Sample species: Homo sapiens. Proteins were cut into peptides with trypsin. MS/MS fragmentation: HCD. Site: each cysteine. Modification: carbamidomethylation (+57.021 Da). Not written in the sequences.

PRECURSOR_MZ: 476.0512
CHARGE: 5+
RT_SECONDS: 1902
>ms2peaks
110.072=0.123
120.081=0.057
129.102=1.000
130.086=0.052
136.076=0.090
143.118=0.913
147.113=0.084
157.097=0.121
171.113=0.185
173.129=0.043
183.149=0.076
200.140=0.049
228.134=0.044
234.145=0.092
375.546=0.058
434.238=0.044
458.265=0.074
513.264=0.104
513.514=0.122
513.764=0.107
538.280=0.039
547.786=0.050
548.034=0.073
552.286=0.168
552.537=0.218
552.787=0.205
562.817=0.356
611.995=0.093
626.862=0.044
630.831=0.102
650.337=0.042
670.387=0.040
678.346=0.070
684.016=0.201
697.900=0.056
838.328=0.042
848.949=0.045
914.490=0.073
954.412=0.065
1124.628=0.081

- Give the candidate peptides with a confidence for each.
  1. GLGVTDHNGMAAKPLGCRPPISK 99%

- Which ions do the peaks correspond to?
  147.113 y1 | 234.145 y2 | 914.490 y8 | 1124.628 y10 | 562.817 y10++ | 375.546 y10+++ | 626.862 y11++ | 697.900 y13++ | 848.949 y16++ | 611.995 y17+++ | 650.337 y18+++ | 684.016 y19+++ | 171.113 b2 | 228.134 b3 | 129.102 y1-H2O | 130.086 y1-NH3 | 143.118 a2 | 200.140 a3 | 157.097 internal-GV | 110.072 imm(H)